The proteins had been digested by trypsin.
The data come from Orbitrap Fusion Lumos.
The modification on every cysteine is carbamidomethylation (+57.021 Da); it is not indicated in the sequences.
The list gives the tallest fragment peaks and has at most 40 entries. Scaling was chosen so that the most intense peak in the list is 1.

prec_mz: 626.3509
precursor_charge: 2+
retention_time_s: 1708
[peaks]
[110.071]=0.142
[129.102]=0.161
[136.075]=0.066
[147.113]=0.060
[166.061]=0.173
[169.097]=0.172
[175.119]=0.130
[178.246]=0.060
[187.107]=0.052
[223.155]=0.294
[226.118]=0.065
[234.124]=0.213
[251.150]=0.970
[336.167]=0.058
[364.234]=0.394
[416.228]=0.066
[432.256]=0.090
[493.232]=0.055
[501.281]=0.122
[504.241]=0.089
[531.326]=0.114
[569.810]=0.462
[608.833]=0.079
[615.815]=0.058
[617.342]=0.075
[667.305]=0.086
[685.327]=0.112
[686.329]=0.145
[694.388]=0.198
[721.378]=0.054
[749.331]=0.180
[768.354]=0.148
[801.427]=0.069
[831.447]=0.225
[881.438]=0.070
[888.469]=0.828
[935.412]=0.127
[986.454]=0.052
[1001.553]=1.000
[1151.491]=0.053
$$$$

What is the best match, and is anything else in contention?
LHLGHYVGSLR
Probability correct: 0.99

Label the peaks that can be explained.
imm H = 110.071, imm Y = 136.075, y1 = 175.119, a2 = 223.155, b2 = 251.150, b3 = 364.234, y7^2 = 416.228, y4 = 432.256, y9^2 = 501.281, y5 = 531.326, y10^2 = 569.810, precursor-H2O^2 = 617.342, y6 = 694.388, b6 = 721.378, y7 = 831.447, y8 = 888.469, y9 = 1001.553